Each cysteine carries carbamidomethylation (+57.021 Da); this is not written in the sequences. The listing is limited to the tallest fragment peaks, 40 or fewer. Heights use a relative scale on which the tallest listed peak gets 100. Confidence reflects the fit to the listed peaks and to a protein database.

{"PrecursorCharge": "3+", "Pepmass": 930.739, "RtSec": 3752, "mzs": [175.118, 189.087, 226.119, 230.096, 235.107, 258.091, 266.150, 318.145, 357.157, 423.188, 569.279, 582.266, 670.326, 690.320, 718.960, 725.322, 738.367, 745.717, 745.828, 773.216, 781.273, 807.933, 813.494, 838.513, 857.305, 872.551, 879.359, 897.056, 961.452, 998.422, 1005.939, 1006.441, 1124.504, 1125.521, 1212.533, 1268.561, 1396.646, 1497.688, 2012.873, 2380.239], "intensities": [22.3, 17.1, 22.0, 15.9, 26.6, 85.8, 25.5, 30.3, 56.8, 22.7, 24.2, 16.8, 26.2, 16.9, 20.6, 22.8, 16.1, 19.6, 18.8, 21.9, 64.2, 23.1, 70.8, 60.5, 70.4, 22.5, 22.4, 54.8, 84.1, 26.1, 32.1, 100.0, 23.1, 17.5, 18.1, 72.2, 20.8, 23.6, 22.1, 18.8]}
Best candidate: TSFSPCVPQCQTQGSYGSFTEQHR with an M+1 precursor
How sure: fairly confident
Modifications: only the fixed ones
Chemical formula: C117H173N35O41S2
Calculated mass: 2788.1970 Da
Share of listed intensity explained: 42%
Protein: Keratinocyte proline-rich protein (KPRP, Q5T749)
Protein positions: 225-248
Measured neutral mass: 2789.195 Da (M+1 peak)
Annotated peaks: y17 2+ isotope = 1006.441, y8 = 961.452, y11 = 1268.561, int PCV = 357.157, y17 2+ = 1005.939, b3-H2O = 318.145, y5 = 670.326, y4 = 569.279, y13 = 1497.688, y9 = 1124.504, b4 = 423.188, y1 = 175.118, y12 = 1396.646, b2 = 189.087, int PCVPQ = 582.266

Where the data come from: Sample origin: Homo sapiens. Experimental condition: strain: A431; material: epidermoid carcinoma cells. The proteins were cleaved with trypsin. Which fragmentation method? HCD.